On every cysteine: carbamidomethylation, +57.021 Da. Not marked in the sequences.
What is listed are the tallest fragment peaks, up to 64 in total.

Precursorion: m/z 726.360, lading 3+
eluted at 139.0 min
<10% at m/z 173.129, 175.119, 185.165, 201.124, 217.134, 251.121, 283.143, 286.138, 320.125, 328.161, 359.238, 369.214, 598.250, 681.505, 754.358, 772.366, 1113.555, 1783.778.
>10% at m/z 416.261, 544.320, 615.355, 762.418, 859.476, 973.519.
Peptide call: GAGSMSVSLVADENPFAQGALR
Estimated probability: 0.90
Modified residues: none | Calculated mass: 2176.0583 Da | Intensity explained: 82% | Backbone bonds with an ion: 8 of 21 | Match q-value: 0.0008 | Neutral mass: 2176.058 Da | Termini: one end was not made by the enzyme
Explained peaks: 175.119 y1, 359.238 y3, 416.261 y4, 544.320 y5, 615.355 y6, 762.418 y7, 859.476 y8, 973.519 y9, 772.366 b9-H2O, 173.129 int SL-CO, 201.124 int SL, 286.138 int VAD, 328.161 int AQGA

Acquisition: The enzyme used for digestion was trypsin. The data come from Q Exactive Plus.